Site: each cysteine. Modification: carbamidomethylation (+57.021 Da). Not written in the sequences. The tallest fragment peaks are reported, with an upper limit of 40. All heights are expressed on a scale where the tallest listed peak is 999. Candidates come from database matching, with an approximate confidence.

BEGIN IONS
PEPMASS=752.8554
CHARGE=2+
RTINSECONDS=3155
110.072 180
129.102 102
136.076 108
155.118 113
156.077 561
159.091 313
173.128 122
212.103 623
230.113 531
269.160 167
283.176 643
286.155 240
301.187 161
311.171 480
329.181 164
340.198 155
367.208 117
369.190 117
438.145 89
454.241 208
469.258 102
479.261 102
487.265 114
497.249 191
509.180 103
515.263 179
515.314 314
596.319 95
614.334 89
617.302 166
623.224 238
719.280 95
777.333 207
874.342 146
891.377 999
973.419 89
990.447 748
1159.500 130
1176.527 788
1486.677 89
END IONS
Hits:
1. AGTVWVNCYNALH: 99%
Calculated mass: 1503.6929 Da
Intensity explained: 79%
Backbone bonds with an ion: 10 of 12
From protein: Aldehyde dehydrogenase (SMACR_08869, A0A8S8ZEQ2)
Location: 446-458
Protein's organism: Sordaria macrospora
Fragment annotation: 891.38 (y7) | 1176.53 (y9) | 990.45 (y8) | 212.10 (b3-H2O) | 156.08 (y1) | 230.11 (b3) | 311.17 (b4-H2O) | 159.09 (immonium W) | 286.16 (int VW) | 454.24 (y4) | 777.33 (y6) | 497.25 (b5-H2O) | 110.07 (immonium H) | 515.26 (b5) | 269.16 (y2) | 617.30 (y5) | 329.18 (b4) | 301.19 (a4) | 340.20 (y3) | 874.34 (y7-NH3) | 1159.50 (y9-NH3) | 487.27 (a5) | 136.08 (immonium Y) | 509.18 (int CYNA) | 596.32 (b6-H2O) | 614.33 (b6) | 973.42 (y8-NH3) | 438.15 (int NCY)

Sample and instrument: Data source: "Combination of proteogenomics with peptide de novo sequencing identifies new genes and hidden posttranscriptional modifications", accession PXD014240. The sample was prepared from Sordaria macrospora. Sample details: strain: R19027 (wild type); genotype: wild type; genome: PRJNA391581; material: mycelium; time: 7 days; medium: BMM liquid medium; method: trypsin digestion, pH 8. Cleavage enzyme: trypsin.